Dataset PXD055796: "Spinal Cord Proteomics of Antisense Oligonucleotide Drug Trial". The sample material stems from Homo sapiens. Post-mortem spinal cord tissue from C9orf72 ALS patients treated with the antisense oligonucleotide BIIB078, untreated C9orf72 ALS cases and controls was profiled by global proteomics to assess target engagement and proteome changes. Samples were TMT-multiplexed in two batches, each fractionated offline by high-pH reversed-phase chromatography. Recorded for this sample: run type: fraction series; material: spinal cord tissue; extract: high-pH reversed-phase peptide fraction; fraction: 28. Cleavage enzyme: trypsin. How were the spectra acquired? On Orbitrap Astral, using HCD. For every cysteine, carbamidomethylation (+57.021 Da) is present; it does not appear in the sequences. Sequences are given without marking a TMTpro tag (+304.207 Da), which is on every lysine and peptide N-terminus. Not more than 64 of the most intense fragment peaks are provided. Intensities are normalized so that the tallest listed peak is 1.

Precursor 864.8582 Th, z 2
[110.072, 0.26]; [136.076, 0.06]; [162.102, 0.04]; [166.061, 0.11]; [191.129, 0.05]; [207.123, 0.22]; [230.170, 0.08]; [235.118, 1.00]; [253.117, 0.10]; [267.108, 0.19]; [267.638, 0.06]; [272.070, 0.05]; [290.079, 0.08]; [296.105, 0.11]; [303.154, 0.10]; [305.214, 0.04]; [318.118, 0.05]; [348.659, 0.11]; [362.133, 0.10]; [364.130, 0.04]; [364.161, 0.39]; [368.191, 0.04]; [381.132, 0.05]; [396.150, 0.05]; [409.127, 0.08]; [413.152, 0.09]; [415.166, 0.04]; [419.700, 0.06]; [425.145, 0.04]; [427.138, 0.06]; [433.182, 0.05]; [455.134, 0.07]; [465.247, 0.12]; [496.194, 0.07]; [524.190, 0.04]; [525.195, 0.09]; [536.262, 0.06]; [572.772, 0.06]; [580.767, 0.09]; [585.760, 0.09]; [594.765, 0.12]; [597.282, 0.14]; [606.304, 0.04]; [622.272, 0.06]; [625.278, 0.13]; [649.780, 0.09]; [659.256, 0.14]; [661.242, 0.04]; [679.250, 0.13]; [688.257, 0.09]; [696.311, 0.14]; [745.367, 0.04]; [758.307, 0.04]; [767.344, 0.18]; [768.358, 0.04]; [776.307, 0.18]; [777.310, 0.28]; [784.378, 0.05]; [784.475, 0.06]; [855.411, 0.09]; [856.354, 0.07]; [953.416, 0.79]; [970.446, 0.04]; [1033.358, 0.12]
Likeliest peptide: CCAAADPHECYA - 0.99
Modified residues: only the fixed ones; Chemical formula: C64[13C]7H106N18[15N]2O24S3; Mass error: -0.5 ppm; Explained intensity: 42%; Backbone bonds with an ion: 8 of 11; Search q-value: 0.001; From protein: Albumin (ALB, P02768); Neutral mass: 1727.702 Da; Specificity: one end was not made by the enzyme
Peak annotations:
953.416  b6
364.161  PHE internal
110.072  imm H
776.307  y6
767.344  b4
597.282  a2
696.311  b3
679.250  y5
625.278  b2
465.247  b1
253.117  y2
413.152  y3
649.780  b9-H2O^2
409.127  HEC-H2O internal
856.354  precursor-NH3^2
427.138  HEC internal
136.076  imm Y
758.307  y6-H2O
524.190  y4-H2O
661.242  y5-H2O
305.214  whole tag